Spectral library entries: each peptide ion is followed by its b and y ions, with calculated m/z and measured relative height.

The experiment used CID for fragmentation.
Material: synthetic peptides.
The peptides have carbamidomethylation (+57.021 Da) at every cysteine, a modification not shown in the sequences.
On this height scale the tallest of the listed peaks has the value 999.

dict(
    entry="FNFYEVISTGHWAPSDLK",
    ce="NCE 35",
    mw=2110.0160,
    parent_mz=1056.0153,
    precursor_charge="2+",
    peak_mz=[375.224,409.187,462.256,505.756,559.309,572.250,599.796,630.346,656.338,701.293,705.872,770.394,800.361,816.425,825.391,851.925,868.907,913.445,925.460,926.420,953.484,982.963,1000.477,1010.505,1101.525,1111.553,1158.547,1198.585,1295.605,1311.669,1410.738,1481.685,1539.780,1552.722,1649.775,1702.844,1736.807,1851.834,1964.918],
    h=[20,60,20,10,589,20,10,280,40,70,40,60,130,250,20,100,50,80,170,30,200,90,50,420,20,300,20,999,190,559,260,330,130,839,20,50,20,310,40],
    ann=["y3","b3","y4","y9++","y5","b4","y11++","y6","y12++","b5","y13++","y14++","b6","y7","b14++","y15++","b15++","b7","y16++","b16++","y8","b17++","b8","y9","b9","y10","b10","y11","b11","y12","y13","b12","y14","b13","b14","y15","b15","b16","b17"]
)

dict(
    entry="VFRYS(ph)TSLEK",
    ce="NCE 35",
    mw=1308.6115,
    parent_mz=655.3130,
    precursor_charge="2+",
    peak_mz=[247.144,276.155,289.163,367.157,389.239,403.245,454.194,461.197,476.271,517.739,532.245,566.309,577.319,582.260,605.779,733.307,744.318,834.355,907.381,921.387,1034.471,1063.482,1163.513],
    h=[70,310,20,40,220,370,60,90,240,40,410,400,999,170,589,80,290,80,150,100,140,90,599],
    ann=["b2","y2","y5++","b5++","y3","b3","y7++","b7++","y4","b8++","y8++","b4","y5","b9++","y9++","b5","y6","b6","y7","b7","b8","y8","b9"]
)

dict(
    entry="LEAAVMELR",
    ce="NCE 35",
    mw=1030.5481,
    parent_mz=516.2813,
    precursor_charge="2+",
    peak_mz=[175.119,243.134,288.203,314.171,385.208,395.218,417.246,484.277,548.286,615.317,647.354,718.392,744.360,789.429,857.444,918.471],
    h=[30,380,80,160,170,50,130,360,609,80,390,230,60,999,50,30],
    ann=["y1","b2","y2","b3","b4","y7++","y3","b5","y4","b6","y5","y6","b7","y7","b8","y8"]
)

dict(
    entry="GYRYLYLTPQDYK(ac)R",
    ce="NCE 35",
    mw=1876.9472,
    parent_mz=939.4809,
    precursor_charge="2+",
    peak_mz=[345.224,377.193,508.288,540.257,623.315,653.341,751.373,816.404,829.438,848.426,910.970,929.488,949.474,1030.536,1062.558,1225.621,1255.647,1338.705,1370.674,1501.769,1533.737,1703.843],
    h=[10,60,619,20,40,40,20,80,30,320,20,120,120,180,150,180,60,80,999,140,30,100],
    ann=["y2","b3","y3","b4","y4","b5","y5","b6","y12++","y6","y13++","b7","y7","b8","y8","y9","b10","y10","b11","y11","b12","b13"]
)

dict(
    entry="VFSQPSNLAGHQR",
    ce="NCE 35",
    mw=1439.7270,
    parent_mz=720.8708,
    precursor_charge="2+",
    peak_mz=[247.144,303.178,334.176,398.215,440.236,441.731,462.235,490.257,497.258,554.286,559.287,568.295,569.786,597.802,646.320,671.337,681.379,795.422,873.446,882.454,944.484,979.507,1001.505,1107.565,1138.564,1194.597,1266.623],
    h=[80,40,30,20,40,30,40,140,170,40,10,150,60,380,20,150,90,50,40,60,50,999,10,30,60,70,30],
    ann=["b2","y2","b3","y7++","y3","y8++","b4","y9++","y4","y10++","b5","y5","b11++","y11++","b6","y12++","y6","y7","b8","y8","b9","y9","b10","y10","b11","y11","b12"]
)

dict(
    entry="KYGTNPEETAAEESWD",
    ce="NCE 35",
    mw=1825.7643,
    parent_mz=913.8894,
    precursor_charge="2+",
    peak_mz=[320.124,407.156,450.235,460.211,510.735,536.199,546.254,564.278,581.772,646.294,661.330,665.241,710.815,736.278,754.331,790.373,807.316,847.371,919.416,1020.463,1037.406,1091.500,1162.537,1166.448,1263.501,1291.580,1377.544,1420.623,1478.592,1507.655,1535.613],
    h=[143,59,48,59,48,119,24,226,226,155,48,345,131,297,262,226,250,999,71,321,83,440,666,59,488,511,83,547,12,452,59],
    ann=["y2","y3","b4","b8++","b9++","y4","b10++","b5","b11++","b12++","b6","y5","b13++","y6","b14++","b7","y7","b15++","b8","b9","y9","b10","b11","y10","y11","b12","y12","b13","y13","b14","y14"]
)

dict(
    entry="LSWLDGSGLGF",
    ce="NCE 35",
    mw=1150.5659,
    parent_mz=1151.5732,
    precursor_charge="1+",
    peak_mz=[387.203,393.213,480.245,500.287,537.267,615.314,652.294,672.335,759.367,765.378,816.389,929.473,951.457,986.494,1038.489],
    h=[30,20,60,40,100,30,999,60,100,589,130,480,779,310,40],
    ann=["b3","y4","y5","b4","y6","b5","y7","b6","b7","y8","b8","b9","y9","b10","y10"]
)

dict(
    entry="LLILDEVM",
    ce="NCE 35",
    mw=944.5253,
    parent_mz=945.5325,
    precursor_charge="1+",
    peak_mz=[340.259,453.344,568.370,606.280,697.413,719.364,796.482,832.448],
    h=[30,30,130,40,240,70,999,50],
    ann=["b3","b4","b5","y5","b6","y6","b7","y7"]
)

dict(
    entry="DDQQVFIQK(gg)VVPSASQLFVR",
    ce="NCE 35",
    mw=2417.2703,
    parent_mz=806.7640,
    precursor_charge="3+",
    peak_mz=[274.187,421.256,487.178,502.780,534.340,552.314,586.247,601.848,608.801,658.336,662.398,707.870,722.917,733.315,749.430,786.946,820.468,835.431,843.489,846.399,907.500,917.023,942.976,966.557,974.458,999.518,1004.552,1030.586,1073.052,1103.621,1122.587,1152.129,1315.664,1414.733],
    h=[10,40,30,290,30,140,170,20,70,240,20,290,20,110,80,20,40,10,40,70,50,70,20,30,30,60,999,20,50,90,60,40,40,100],
    ann=["y2","y3","b4","y9++","y4","y10++","b5","y11++","b9++","b10++","y5","b11++","y12++","b6","y6","y13++","y7","b14++","y14++","b7","y8","y15++","b16++","y16++","b8","b17++","y9","y17++","b18++","y10","b19++","y19++","b10","b11"]
)